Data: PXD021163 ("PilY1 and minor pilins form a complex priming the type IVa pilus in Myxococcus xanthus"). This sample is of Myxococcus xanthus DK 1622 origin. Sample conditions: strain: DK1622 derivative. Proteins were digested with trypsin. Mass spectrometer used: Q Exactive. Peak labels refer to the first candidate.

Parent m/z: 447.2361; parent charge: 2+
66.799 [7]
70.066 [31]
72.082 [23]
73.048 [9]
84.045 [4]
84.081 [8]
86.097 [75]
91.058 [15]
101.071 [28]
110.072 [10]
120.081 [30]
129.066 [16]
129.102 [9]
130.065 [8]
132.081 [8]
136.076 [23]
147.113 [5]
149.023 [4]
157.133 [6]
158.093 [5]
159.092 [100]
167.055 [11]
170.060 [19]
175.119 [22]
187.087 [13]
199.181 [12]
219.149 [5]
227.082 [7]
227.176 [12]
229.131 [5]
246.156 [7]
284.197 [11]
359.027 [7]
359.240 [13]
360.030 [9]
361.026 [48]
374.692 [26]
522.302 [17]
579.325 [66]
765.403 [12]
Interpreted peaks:
86.10  L/I immonium
101.07  a2
129.07  b2
136.08  Y immonium
158.09  y1-17
159.09  W immonium
175.12  y1
229.13  y2-17
246.16  y2
359.24  y3
374.69  y6-17^2
522.30  y4
579.33  y5
765.40  y6
Candidate: GAWGYLAR [confident]
Chemical formula: C42H60N12O10 | Error: +2.4 ppm | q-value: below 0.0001 | Taxon: Myxococcus xanthus | Measured neutral mass: 892.458 Da